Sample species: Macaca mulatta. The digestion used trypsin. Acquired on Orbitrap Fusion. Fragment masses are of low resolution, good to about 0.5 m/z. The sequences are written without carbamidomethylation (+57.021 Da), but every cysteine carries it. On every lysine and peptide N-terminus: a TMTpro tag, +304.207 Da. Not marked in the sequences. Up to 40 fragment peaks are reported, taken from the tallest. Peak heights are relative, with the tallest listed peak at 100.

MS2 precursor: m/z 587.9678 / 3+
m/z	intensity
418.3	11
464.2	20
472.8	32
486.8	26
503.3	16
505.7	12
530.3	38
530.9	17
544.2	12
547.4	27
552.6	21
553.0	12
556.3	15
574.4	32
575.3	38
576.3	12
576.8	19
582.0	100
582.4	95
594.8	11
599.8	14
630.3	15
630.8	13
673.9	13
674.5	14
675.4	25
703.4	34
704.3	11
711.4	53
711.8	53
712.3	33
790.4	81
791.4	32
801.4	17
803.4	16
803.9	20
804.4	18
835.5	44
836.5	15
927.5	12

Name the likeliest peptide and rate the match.
LEQCHSEASLQR, very high, 99%

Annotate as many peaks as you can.
mz,ion
582.0,p-H2O+++
790.4,y7
835.5,b4
530.3,b6++
703.4,y6
574.4,y5
791.4,y7 isotope
547.4,b2
486.8,b5++
675.4,b3
464.2,y8++
503.3,y4
556.3,y5-H2O
630.3,b8++
836.5,b4 isotope
673.9,b9++
927.5,y8
544.2,y9++
704.3,y6 isotope
418.3,b1
594.8,b7++

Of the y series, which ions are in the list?
y4, y5, y6, y7, y8 and y9.

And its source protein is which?
Acrosin-binding protein (EGK_03281, A0A8J8Y1G7), residues 382 to 393.